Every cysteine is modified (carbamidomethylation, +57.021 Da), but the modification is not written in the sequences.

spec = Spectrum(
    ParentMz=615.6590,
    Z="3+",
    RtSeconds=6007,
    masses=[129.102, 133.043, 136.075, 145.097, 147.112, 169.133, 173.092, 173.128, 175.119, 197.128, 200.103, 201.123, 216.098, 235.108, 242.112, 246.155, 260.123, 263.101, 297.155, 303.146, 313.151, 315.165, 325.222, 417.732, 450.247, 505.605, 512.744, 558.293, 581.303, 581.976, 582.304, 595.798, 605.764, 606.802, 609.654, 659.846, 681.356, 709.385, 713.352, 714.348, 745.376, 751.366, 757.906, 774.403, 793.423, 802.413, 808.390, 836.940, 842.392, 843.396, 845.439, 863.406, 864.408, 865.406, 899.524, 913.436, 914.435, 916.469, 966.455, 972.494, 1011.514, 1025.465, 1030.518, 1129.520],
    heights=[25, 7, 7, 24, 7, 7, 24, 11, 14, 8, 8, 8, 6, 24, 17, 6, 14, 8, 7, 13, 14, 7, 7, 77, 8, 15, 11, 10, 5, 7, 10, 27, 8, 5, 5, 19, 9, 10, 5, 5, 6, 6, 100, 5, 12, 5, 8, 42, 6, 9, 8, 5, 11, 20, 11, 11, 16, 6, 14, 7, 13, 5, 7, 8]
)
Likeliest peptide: TASAPVKPGSDLRDQFR, confident, 99%
Modifications: none | Molecular formula: C79H129N25O26 | Monoisotopic mass: 1843.9541 Da | Mass error: +0.6 ppm | Intensity explained: 54% | Bond coverage: 10 of 16
Assignments:
- 145.097: a2
- 169.133: int PV-CO
- 173.092: b2
- 175.119: y1
- 197.128: int PV
- 242.112: b3-H2O
- 260.123: b3
- 313.151: b4-H2O
- 325.222: int PVK
- 417.732: y6++
- 450.247: y3
- 558.293: y15+++
- 581.976: y16+++
- 595.798: y10++
- 609.654: precursor-H2O+++
- 659.846: y11++
- 709.385: y12++
- 757.906: y13++
- 793.423: y14++
- 836.940: y15++
- 1011.514: b11

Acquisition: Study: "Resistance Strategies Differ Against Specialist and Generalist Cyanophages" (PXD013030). Recorded for this sample: organism: Synechococcus; treatment: cyanophage infection. Proteolysis: trypsin. Instrument: Q Exactive, HCD.